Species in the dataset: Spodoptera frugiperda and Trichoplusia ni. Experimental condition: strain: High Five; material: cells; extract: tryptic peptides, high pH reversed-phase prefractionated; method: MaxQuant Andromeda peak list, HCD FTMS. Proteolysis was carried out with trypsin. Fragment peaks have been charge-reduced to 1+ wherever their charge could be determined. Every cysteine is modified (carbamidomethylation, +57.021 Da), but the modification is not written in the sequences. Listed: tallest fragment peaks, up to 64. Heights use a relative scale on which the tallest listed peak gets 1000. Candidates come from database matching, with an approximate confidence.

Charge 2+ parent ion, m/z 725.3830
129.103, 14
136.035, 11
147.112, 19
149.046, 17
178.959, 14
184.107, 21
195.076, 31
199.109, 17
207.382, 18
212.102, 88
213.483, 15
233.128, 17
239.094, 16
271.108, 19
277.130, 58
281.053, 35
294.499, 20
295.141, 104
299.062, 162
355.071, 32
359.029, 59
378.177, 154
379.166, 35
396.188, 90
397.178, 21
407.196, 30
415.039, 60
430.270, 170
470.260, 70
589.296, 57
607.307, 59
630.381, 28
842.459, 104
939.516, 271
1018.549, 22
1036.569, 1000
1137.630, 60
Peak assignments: 147.11 y1, 430.27 y4, 630.38 y6, 842.46 y8, 939.52 y9, 470.26 y9²⁺, 1036.57 y10, 212.10 b2, 129.10 y1-H2O, 1018.55 y10-H2O, 195.08 b2-NH3, 295.14 b3-H2O, 396.19 b4-H2O, 184.11 a2, 199.11 int. PT, 607.31 int. PPPDSI
Peptide call: NPTTPPPDSIPSVK
Estimated confidence: 0.99
PTMs: none
Elemental formula: C64H104N16O22
Theoretical neutral mass: 1448.7511 Da
Error: +0.2 ppm
Matched intensity: 70%
Cleavages seen: 7 of 13
Precursor neutral mass: 1448.751 Da
Stretches of unproven order: N1-P2, P7-D8, S9-I10, P11-V13